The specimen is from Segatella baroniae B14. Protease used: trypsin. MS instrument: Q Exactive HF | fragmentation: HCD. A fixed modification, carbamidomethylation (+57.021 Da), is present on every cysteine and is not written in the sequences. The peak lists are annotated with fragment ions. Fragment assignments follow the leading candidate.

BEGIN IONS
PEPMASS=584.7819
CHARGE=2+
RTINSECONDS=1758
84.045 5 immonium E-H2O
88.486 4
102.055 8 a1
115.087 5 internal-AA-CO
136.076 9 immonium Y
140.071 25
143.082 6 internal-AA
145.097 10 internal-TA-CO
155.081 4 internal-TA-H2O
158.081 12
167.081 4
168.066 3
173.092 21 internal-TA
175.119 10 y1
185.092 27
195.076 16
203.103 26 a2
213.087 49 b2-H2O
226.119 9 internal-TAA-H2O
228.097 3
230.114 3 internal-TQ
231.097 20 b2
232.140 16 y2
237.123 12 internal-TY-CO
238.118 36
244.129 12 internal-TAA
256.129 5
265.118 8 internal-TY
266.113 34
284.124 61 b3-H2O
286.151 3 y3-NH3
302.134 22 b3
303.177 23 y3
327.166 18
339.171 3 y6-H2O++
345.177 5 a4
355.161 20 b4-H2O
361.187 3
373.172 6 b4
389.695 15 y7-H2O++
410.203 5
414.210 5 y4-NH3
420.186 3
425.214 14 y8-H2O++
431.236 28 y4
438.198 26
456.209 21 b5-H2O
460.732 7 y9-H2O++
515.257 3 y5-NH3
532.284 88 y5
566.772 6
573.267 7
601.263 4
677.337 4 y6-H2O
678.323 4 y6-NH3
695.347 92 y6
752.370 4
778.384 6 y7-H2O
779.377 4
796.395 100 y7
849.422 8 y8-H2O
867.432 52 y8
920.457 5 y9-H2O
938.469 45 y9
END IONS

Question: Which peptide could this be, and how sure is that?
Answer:
* ETAATYTQAGR (prob. 99%)

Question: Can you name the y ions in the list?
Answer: y1, y2, y3, y4, y5, y6, y7, y8 and y9.

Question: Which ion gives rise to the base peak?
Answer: m/z 796.395 is assigned as y7, that is, the last 7 residues (TYTQAGR), charge 1+.

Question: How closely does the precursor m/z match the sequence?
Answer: Calculation gives m/z 584.7833, hence an error of -2.4 ppm.